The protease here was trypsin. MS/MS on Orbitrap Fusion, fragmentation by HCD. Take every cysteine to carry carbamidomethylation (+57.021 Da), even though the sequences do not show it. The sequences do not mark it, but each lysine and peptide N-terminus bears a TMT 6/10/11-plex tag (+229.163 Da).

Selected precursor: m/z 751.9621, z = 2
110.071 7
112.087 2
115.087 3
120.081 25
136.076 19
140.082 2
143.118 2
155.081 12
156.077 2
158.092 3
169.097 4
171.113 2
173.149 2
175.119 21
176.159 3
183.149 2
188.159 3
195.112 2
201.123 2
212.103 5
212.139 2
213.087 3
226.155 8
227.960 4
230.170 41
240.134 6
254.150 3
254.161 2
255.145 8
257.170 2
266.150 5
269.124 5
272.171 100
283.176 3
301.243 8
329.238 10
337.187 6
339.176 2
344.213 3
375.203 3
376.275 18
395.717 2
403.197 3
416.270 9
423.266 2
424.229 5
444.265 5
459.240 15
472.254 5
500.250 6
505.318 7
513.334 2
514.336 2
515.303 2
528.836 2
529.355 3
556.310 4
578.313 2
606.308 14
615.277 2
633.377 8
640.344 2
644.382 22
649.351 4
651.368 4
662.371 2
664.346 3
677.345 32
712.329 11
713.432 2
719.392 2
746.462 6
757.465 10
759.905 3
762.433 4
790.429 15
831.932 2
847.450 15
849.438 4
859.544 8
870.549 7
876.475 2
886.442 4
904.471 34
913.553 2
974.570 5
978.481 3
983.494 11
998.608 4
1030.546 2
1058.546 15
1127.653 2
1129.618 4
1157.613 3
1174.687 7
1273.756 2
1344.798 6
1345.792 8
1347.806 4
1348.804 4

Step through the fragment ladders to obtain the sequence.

The precursor sits at m/z 751.9621 with charge 2+, so the neutral mass is 1501.910 Da.

y ladder (C-terminus first), start = water + proton (19.018):
y1 376.275: +357.257 = K(+229.16)
y2 505.318: +129.043 = E
y3 633.377: +128.059 = Q
y4 746.462: +113.085 = L/I
y5 859.544: +113.082 = L/I
y6 974.570: +115.026 = D
y8 1174.687: +200.117 = a gap that may be L/I + S, or T + V (this step gives no order)
Gap from the last y ion to MH+: 328.23 = V with the terminal +229.16

b ladder, read from the N-terminal end, beginning with a proton (1.007):
b1 329.238: +328.231 = V with the terminal +229.16
b2 416.270: +87.032 = S
b3 529.355: +113.085 = L/I
b4 644.382: +115.027 = D
b5 757.465: +113.083 = L/I
b6 870.549: +113.084 = L/I
b7 998.608: +128.059 = Q
b8 1127.653: +129.045 = E
The last b ion falls 357.25 short of MH+ minus water, which corresponds to K(+229.16)

Matched peptide: VSIDLLQEK. Calculated mass: 1501.912 Da. Telling L from I takes more than these masses.

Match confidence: near certain, 99%
Labelled peaks: 230.170 cleaved tag | 301.243 a1 | 329.238 b1 | 376.275 y1 | 416.270 b2 | 505.318 y2 | 529.355 b3 | 633.377 y3 | 644.382 b4 | 746.462 y4 | 757.465 b5 | 859.544 y5 | 870.549 b6 | 974.570 y6 | 998.608 b7 | 1127.653 b8 | 1174.687 y8